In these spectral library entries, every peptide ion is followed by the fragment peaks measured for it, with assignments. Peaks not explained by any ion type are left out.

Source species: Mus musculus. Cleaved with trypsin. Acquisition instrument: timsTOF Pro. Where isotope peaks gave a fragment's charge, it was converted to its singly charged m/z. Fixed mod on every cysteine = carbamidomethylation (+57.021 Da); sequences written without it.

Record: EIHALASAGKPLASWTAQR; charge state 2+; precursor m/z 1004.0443
* 380.189,4 [b3]
* 423.232,3 [a4]
* 451.227,5 [b4]
* 564.312,7 [b5]
* 722.387,1 [b7]
* 748.378,1 [y6]
* 775.404,3 [b8-H2O]
* 778.933,2 [y15++]
* 939.525,1 [y18++]
* 1029.545,6 [y9]
* 1214.666,2 [y11]
* 1285.698,6 [y12]
* 1372.741,3 [y13]
* 1764.947,5 [y17]
* 2007.080,100 [prec]
Assignment confidence: firm

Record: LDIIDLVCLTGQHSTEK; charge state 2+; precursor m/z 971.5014
* 314.209,22 [a3]
* 342.202,10 [b3]
* 441.272,14 [int. IDLV]
* 464.238,16 [y4]
* 486.278,14 [int. LVCL]
* 570.308,100 [b5]
* 580.765,17 [y10++]
* 601.292,23 [y5]
* 683.404,19 [b6]
* 786.369,14 [y7]
* 800.896,30 [y14++]
* 887.424,63 [y8]
* 942.497,12 [b8]
* 1000.505,81 [y9]
* 1143.507,17 [y10-NH3]
* 1160.541,55 [y10]
* 1487.716,22 [y13]
Assignment confidence: firm

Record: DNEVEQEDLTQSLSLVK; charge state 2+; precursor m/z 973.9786
* 201.124,17 [int. SL]
* 230.080,17 [b2]
* 342.091,40 [b3-NH3]
* 343.160,13 [int. NEV]
* 359.117,99 [b3]
* 359.264,30 [y3]
* 441.158,33 [b4-NH3]
* 446.292,47 [y4]
* 458.190,17 [b4]
* 646.410,51 [y6]
* 715.292,24 [b6]
* 736.871,12 [y13-NH3++]
* 774.465,31 [y7]
* 827.316,15 [b7-NH3]
* 844.331,45 [b7]
* 875.519,100 [y8]
* 988.602,17 [y9]
* 1072.441,14 [b9]
* 1232.678,24 [y11]
* 1360.735,15 [y12]
Assignment confidence: firm